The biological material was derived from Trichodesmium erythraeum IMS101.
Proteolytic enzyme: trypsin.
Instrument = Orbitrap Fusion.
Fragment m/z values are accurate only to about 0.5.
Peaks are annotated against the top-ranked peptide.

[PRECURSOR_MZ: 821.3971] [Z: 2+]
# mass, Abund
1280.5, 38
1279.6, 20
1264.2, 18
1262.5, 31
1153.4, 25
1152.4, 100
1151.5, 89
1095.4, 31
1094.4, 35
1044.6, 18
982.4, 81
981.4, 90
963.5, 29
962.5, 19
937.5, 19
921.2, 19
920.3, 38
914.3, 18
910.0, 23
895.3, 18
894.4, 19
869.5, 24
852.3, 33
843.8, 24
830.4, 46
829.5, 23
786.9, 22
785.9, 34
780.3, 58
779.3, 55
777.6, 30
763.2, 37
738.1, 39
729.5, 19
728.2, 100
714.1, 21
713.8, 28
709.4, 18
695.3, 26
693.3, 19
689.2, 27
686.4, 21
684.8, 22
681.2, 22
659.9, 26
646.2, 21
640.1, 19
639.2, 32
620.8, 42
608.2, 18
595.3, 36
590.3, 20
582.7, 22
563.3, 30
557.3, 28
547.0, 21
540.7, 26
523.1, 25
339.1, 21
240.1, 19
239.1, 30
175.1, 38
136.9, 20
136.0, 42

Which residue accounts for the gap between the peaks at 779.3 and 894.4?
The two peaks differ by 115.1; this matches aspartate (D), residue mass 115.0.

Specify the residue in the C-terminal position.
R, that is, arginine.

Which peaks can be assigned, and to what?
175.1 → y1
563.3 → y4
695.3 → y12-H2O++
779.3 → y6
894.4 → y7
981.4 → y8
1094.4 → y9
1095.4 → y9 iso1
1151.5 → y10
1279.6 → y11

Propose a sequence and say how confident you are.
YAQQGISDSEQFIR
Confidence in the match: 0.99
Competing matches: none close

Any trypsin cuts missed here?
None were missed.

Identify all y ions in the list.
y1, y4, y6, y7, y8, y9, y10 and y11.

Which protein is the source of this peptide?
Methyl-accepting chemotaxis sensory transducer (Tery_3246, Q10ZG4), residues 81 to 94.